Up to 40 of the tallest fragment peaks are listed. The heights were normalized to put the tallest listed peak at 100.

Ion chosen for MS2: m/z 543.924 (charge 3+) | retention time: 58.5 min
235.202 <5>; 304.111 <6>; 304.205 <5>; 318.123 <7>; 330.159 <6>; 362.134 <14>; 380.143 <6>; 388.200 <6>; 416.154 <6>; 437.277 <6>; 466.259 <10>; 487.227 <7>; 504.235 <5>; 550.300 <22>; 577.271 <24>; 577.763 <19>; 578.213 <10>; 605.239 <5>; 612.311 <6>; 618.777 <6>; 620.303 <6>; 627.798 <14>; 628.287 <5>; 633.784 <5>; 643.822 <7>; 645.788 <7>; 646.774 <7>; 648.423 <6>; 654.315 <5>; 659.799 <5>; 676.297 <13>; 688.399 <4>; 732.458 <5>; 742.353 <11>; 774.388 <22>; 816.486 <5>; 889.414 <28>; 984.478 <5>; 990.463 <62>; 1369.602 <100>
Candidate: FIDTYTDSHDIFR - 0.99
Elemental formula: C74H104N18O24
Intensity explained: 66%
Bonds covered: 7 of 12
Organism: Flavobacterium johnsoniae
Precursor neutral mass: 1628.750 Da
Order not fixed by the main ion series: F1-I2, S8-H9, D10-R13
Ions assigned: 304.11: int. TDS; 362.13: int. DTY-H2O; 380.14: int. DTY; 487.23: y8-NH3++; 550.30: y4; 577.27: y9++; 618.78: y10-H2O++; 627.80: y10++; 645.79: b11-H2O++; 676.30: y11-H2O++; 774.39: y6; 889.41: y7; 990.46: y8; 1369.60: y11

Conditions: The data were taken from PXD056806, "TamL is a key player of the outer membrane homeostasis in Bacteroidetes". The analysed material came from Flavobacterium johnsoniae. Recorded for this sample: medium: CYE medium. Proteolysis was carried out with trypsin. The mass spectrometer was timsTOF Pro.